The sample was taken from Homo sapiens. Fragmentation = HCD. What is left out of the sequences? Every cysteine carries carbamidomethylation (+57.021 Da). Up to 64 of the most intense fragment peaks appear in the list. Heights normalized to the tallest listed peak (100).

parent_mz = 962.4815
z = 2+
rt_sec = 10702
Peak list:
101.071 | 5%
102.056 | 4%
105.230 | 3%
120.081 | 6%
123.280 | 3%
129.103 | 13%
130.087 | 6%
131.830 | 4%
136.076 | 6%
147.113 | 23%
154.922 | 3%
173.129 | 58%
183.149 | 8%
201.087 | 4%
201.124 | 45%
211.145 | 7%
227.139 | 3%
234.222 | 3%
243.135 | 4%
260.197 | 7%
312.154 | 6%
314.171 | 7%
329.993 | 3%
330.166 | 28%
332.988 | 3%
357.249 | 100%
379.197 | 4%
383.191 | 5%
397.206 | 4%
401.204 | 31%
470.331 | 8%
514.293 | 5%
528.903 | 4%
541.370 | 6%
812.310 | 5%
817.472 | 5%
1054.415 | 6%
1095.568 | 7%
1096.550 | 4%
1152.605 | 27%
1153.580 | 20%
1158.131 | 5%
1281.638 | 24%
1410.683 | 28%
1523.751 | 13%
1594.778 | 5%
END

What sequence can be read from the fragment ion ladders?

A precursor at m/z 962.4815 with charge 2+ means a neutral mass of 1922.948 Da.

y series, C-terminal end first, starting from the mass of water plus a proton (19.018):
y1 147.113: +128.095 = K
y2 260.197: +113.084 = L/I
y3 357.249: +97.052 = P
y4 470.331: +113.082 = L/I
y5 541.370: +71.039 = A
y7 817.472: +276.102 = possibly E + F (order not shown)
y9 1095.568: +278.096 = possibly D + Y, or F + M (order not shown)
y10 1152.605: +57.037 = G
y11 1281.638: +129.033 = E
y12 1410.683: +129.045 = E
y13 1523.751: +113.068 = L/I
y14 1594.778: +71.027 = A
Between the last y ion and the whole peptide (MH+): 329.18 = residues not identified by this step

With a proton (1.007) as the starting point, the b ladder from the N-terminus reads:
b2 201.124: +200.117 = possibly L/I + S, or T + V (order not shown)
b3 330.166: +129.042 = E
b4 401.204: +71.038 = A
b5 514.293: +113.089 = L/I

Result: {200.117}EALEEG{278.096}{276.102}ALPLK, incomplete where a mass is shown. Mass does not tell L from I, so L stands for either.

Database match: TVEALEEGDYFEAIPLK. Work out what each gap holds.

200.117: TV, 200.116 by calculation
278.096: DY, 278.090 by calculation
276.102: FE, 276.111 by calculation
The whole peptide comes to 1922.951 Da, against 1922.948 measured.

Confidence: very strong
Peak identities: y1 (147.11), y2 (260.20), y3 (357.25), y4 (470.33), y5 (541.37), y7 (817.47), y9 (1095.57), y10 (1152.61), y11 (1281.64), y12 (1410.68), y13 (1523.75), y14 (1594.78), b2 (201.12), b3 (330.17), b4 (401.20), b5 (514.29), y1-H2O (129.10), y1-NH3 (130.09), b3-H2O (312.15), b4-H2O (383.19), a2 (173.13), internal IP-CO (183.15), internal EA (201.09), internal IP (211.15), internal LE (243.14), internal EAL (314.17), E immonium (102.06), F immonium (120.08), Y immonium (136.08)